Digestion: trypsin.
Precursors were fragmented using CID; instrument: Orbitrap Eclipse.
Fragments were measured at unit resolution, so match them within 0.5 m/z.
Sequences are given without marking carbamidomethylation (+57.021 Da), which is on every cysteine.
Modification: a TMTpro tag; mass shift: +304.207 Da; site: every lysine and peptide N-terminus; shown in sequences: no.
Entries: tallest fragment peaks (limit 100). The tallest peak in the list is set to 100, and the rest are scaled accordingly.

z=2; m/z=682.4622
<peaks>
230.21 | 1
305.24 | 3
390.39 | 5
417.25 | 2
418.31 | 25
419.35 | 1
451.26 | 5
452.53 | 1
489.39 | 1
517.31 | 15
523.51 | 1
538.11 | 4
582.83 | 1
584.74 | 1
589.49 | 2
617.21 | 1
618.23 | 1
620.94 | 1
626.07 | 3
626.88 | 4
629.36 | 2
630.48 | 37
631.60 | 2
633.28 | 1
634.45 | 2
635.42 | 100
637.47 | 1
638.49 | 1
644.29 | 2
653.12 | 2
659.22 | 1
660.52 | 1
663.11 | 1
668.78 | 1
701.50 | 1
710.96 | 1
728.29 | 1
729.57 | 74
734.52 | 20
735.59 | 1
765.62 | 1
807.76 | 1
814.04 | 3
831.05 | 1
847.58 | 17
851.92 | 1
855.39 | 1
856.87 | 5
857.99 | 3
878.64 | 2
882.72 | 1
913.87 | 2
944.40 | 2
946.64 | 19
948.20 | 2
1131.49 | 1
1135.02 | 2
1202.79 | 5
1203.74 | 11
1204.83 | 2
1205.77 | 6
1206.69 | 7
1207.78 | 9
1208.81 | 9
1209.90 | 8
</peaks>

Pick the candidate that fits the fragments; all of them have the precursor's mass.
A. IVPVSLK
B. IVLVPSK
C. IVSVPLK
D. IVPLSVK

Candidate B: IVLVPSK. b and y ion matches: 6 for A, 11 for B, 6 for C and 8 for D.

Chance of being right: 0.98
Peaks accounted for: 635.42 y3; 729.57 b4; 630.48 b3; 418.31 b1; 734.52 y4; 946.64 y6; 847.58 y5; 517.31 b2; 451.26 y1; 390.39 a1; 631.60 b3 isotope; 735.59 y4 isotope; 419.35 b1 isotope